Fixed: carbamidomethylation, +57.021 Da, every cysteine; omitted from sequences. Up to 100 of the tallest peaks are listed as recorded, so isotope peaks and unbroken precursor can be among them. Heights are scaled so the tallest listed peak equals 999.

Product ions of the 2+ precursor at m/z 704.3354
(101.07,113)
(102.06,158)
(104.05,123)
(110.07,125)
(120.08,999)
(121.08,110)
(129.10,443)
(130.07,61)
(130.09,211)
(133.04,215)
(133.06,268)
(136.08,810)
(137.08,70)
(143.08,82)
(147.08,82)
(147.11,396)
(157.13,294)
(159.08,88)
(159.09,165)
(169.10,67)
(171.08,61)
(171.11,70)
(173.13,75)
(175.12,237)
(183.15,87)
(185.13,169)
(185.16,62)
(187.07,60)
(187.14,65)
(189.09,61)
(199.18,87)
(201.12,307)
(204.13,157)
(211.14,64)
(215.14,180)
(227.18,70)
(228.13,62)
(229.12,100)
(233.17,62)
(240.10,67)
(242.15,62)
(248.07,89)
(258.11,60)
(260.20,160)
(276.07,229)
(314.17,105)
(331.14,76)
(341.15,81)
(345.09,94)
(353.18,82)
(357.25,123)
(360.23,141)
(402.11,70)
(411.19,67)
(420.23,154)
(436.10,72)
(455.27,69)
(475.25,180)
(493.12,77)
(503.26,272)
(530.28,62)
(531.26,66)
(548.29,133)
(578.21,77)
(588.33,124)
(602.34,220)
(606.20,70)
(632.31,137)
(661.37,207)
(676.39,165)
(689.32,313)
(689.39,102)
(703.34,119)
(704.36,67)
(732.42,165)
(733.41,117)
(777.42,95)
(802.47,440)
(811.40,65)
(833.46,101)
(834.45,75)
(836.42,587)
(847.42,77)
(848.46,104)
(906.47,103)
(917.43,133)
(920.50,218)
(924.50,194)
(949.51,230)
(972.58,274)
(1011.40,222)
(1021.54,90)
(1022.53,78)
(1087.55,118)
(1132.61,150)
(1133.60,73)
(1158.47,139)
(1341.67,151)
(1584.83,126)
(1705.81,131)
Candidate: DCCGLLTLDGVGK (99%)
Molecular formula: C57H98N16O21S2 | Theoretical neutral mass: 1406.6534 Da | Cleavages seen: 10 of 12 | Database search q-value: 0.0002 | Species: Trypanosoma brucei | Measured neutral mass: 1406.656 Da
Assigned peaks:
y1-H2O 129.10
y1-NH3 130.09
C(cam) immonium 133.04
y1 147.11
y2 204.13
a2 248.07
b2 276.07
y4 360.23
b3 436.10
y5 475.25
b4 493.12
a5 578.21
y6 588.33
b5 606.20
y7 689.39
y8 802.47
y10 972.58
y11 1132.61

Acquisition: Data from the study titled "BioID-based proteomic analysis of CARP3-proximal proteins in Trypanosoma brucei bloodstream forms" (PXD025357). The sample was sourced from Trypanosoma brucei. The study asks which proteins lie close to the flagellar tip protein CARP3, which is needed for social motility and tsetse fly salivary gland colonization in Trypanosoma brucei. The sample: material: cells; time: bloodstream form. The protease used was trypsin. Acquisition was done on Q Exactive. The peak lists were processed by MaxQuant, which moves fragments of known charge to their 1+ m/z.